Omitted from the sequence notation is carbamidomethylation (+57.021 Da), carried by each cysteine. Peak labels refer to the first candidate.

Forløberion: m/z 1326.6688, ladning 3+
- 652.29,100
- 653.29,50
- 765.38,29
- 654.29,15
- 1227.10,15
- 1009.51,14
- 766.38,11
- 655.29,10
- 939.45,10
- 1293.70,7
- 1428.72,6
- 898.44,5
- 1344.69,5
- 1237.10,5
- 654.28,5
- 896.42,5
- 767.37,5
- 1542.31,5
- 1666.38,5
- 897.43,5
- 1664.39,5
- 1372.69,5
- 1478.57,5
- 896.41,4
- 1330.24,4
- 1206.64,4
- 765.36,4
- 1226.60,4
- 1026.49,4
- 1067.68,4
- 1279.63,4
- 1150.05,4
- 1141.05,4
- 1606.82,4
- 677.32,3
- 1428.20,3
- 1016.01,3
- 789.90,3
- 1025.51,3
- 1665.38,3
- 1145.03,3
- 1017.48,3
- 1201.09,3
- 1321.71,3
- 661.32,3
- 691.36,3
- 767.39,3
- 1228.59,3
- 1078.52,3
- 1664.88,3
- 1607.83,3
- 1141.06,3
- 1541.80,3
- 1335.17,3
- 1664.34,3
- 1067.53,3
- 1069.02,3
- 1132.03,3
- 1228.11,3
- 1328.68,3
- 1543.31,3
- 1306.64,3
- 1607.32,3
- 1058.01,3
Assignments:
652.29: y5
653.29: y5 iso1
765.38: y6
766.38: y6 iso1
789.90: y14++
896.42: y7
939.45: b21++
1009.51: y8
1025.51: b23++
1206.64: y23++
1428.20: b31++
1606.82: b34++
Possible identities:
1. EMQSEAGAAGALHGALAAGAIATTFTASQGLLLMIPNMYK picked at isotope +1, probability 0.60
2. EMQ[+0.9840]SEAGAAGALHGALAAGAIATTFTASQGLLLMIPNMYK, probability 0.15
3. EMQSEAGAAGALHGALAAGAIATTFTASQ[+0.9840]GLLLMIPNMYK, probability 0.05
4. something else, probability 0.20
Measured neutral mass: 3976.985 Da (M+1 peak)

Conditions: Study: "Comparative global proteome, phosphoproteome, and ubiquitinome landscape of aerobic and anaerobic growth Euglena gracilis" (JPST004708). Sample species: Euglena gracilis. Experimental condition: strain: NIES-48; material: cells; treatment: anaerobic (sealed, dark, no shaking, 2 days); medium: nitrogen-free modified Cramer-Myers medium pH 3.5; extract: K-epsilon-GG ubiquitin remnant peptide enrichment; method: timsTOF HT, 60 min gradient, DDA. Digestion protease: trypsin. Fragment m/z values are accurate only to about 0.5.